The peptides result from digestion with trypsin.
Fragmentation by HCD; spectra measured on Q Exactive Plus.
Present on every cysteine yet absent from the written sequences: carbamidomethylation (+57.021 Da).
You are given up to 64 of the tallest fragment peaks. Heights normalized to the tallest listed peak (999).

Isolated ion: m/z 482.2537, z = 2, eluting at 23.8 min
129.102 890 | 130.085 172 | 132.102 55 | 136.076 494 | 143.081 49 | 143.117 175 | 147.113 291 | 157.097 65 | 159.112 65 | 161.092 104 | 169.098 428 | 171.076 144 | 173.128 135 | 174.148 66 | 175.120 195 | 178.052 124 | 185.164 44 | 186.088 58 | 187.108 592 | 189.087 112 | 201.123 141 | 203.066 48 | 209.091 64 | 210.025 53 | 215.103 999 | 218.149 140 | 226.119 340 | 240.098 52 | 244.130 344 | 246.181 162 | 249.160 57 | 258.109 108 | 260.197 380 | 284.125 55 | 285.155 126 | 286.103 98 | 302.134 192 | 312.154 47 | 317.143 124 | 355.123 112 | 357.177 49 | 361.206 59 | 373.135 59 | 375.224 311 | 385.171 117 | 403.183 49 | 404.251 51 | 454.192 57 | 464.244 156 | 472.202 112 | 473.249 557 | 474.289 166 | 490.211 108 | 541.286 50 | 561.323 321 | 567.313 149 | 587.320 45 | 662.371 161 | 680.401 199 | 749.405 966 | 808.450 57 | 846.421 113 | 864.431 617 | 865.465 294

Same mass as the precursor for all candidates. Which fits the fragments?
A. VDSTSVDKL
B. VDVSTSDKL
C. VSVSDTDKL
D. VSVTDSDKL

Final answer: A, VDSTSVDKL. Matched b and y ion counts: 12 for A, 6 for B, 5 for C and 5 for D.

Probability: 99%
Ions assigned: y1 132.10, y2 260.20, y3 375.22, y4 474.29, y5 561.32, y6 662.37, y7 749.41, y8 864.43, b2 215.10, b3 302.13, b4 403.18, b5 490.21, y8-H2O 846.42, b3-H2O 284.13, b4-H2O 385.17, b5-H2O 472.20, a2 187.11, precursor-H2O 2+ 473.25, int ST-CO 161.09, int ST-H2O 171.08, int ST 189.09, int DS 203.07, int DK 244.13